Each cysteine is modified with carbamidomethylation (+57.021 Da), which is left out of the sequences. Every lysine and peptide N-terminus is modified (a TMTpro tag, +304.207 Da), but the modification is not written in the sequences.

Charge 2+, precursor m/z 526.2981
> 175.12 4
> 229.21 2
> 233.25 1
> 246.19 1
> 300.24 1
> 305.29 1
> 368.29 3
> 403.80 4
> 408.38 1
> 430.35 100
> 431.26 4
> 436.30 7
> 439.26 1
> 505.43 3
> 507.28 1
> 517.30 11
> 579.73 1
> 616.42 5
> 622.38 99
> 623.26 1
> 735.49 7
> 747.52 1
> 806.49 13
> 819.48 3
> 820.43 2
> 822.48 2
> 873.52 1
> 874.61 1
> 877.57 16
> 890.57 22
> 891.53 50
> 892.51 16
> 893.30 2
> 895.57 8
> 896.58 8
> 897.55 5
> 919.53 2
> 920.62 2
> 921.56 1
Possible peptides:
* MADLAAR (0.50)
* MADIAAR (0.50)
Peak annotations for the first candidate: {"y1": 175.12, "y2-NH3": 229.21, "y2": 246.19, "y4": 430.35, "y4 13C": 431.26, "b1": 436.30, "prec-H2O^2": 517.30, "y6": 616.42, "b3": 622.38, "b3 13C": 623.26, "b4": 735.49, "b5": 806.49, "b6": 877.57}

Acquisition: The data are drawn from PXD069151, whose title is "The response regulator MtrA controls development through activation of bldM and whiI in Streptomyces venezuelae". Sample origin: Streptomyces venezuelae. Sample details: strain: NRRL B-65442; material: mycelium from agar colonies; time: 5 days; mixed channels: wild type and mtrA deletion, each on MYM agar and R2YE agar; genome: NZ_CP018074.1. Protease for the digest: trypsin. The measurements used Orbitrap Eclipse as the mass spectrometer and CID for fragmentation. Fragments were measured at unit resolution, so match them within 0.5 m/z.